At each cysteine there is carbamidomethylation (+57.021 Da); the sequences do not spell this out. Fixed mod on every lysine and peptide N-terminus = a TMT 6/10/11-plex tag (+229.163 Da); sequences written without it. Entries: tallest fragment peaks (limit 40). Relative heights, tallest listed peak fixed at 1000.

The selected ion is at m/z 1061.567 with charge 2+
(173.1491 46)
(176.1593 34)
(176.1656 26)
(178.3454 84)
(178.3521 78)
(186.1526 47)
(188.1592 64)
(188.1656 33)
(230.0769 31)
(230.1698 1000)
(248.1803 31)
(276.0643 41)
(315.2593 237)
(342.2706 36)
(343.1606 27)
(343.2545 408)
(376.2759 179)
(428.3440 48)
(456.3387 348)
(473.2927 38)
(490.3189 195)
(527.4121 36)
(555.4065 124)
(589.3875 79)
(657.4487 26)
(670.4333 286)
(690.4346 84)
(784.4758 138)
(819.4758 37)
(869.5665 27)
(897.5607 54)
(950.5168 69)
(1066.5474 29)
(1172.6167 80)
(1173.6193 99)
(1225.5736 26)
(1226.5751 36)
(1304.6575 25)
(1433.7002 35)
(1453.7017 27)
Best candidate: ILVDNLCDMETVNK
Match confidence: 99%
Modifications: only the fixed ones
Formula: C85[13C]8H158N20[15N]2O29S2
Calculated monoisotopic mass: 2121.1216 Da
Share of listed intensity explained: 86%
Cleavages seen: 12 of 13
From protein: Protein phosphatase 1 regulatory subunit 12A (Ppp1r12a, Q9DBR7)
Taxon: Mus musculus
Peak annotations:
(173.1491 46) <unknown>
(176.1593 34) <unknown>
(176.1656 26) <unknown>
(178.3454 84) <unknown>
(178.3521 78) <unknown>
(186.1526 47) <unknown>
(188.1592 64) <unknown>
(188.1656 33) <unknown>
(230.0769 31) <internal DN>
(230.1698 1000) <whole tag>
(248.1803 31) <unknown>
(276.0643 41) <internal CD>
(315.2593 237) <a1>
(342.2706 36) <unknown>
(343.1606 27) <internal DNL>
(343.2545 408) <b1>
(376.2759 179) <y1>
(428.3440 48) <a2>
(456.3387 348) <b2>
(473.2927 38) <y2-NH3>
(490.3189 195) <y2>
(527.4121 36) <a3>
(555.4065 124) <b3>
(589.3875 79) <y3>
(657.4487 26) <unknown>
(670.4333 286) <b4>
(690.4346 84) <y4>
(784.4758 138) <b5>
(819.4758 37) <y5>
(869.5665 27) <a6>
(897.5607 54) <b6>
(950.5168 69) <y6>
(1066.5474 29) <unknown>
(1172.6167 80) <b8>
(1173.6193 99) <b8 iso1>
(1225.5736 26) <y8>
(1226.5751 36) <y8 iso1>
(1304.6575 25) <unknown>
(1433.7002 35) <unknown>
(1453.7017 27) <unknown>

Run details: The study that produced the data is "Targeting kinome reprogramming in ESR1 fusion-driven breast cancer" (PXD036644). Species in the dataset: Homo sapiens and Mus musculus. Experimental condition: material: patient-derived xenograft tumor; clinical group: ER-positive breast cancer; fraction: 04. Peptides were produced with trypsin as the protease. Acquired on LTQ Orbitrap with HCD.